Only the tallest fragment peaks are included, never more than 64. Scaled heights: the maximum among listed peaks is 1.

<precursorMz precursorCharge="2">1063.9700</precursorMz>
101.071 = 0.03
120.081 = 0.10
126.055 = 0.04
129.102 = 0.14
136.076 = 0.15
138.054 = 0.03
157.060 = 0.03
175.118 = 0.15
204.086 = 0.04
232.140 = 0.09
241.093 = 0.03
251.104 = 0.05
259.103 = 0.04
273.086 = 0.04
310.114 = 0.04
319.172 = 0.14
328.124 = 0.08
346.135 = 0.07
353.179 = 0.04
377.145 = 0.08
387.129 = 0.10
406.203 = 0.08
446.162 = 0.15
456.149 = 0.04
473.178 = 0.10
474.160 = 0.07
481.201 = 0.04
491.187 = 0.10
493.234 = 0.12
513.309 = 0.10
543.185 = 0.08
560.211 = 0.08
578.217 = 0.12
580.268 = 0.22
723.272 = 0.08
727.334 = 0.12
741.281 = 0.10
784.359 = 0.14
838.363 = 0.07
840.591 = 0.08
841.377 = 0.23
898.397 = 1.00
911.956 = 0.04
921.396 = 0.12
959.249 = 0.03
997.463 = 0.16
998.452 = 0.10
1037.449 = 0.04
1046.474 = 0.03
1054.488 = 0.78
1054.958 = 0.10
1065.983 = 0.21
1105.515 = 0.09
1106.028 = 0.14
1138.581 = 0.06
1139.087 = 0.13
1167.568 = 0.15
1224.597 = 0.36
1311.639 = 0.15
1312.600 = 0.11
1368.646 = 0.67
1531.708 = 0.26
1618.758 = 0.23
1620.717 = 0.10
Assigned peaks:
120.081,immonium F
136.076,immonium Y
175.118,y1
232.140,y2
241.093,b4-H2O
251.104,internal-SY
259.103,b4
319.172,y3
328.124,b5-H2O
346.135,b5
406.203,y4
491.187,b6-H2O
493.234,y5
578.217,b7-H2O
580.268,y6
727.334,y7
741.281,b8-H2O
784.359,y8
841.377,y9
898.397,y10
997.463,y11
1054.488,y12
1054.958,precursor-H2O++
1167.568,y13
1224.597,y14
1368.646,y16
1531.708,y17
Proposed peptides:
* GGGSSYSYGSGLGVGGGFSSSSGR (very strong, 99%)
PTMs: none
Mass error: -2.2 ppm
Residues the ladder does not order: G1-S4, Y6-S7, G9-S10

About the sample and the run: Organism of origin: Homo sapiens. Fragmentation by HCD.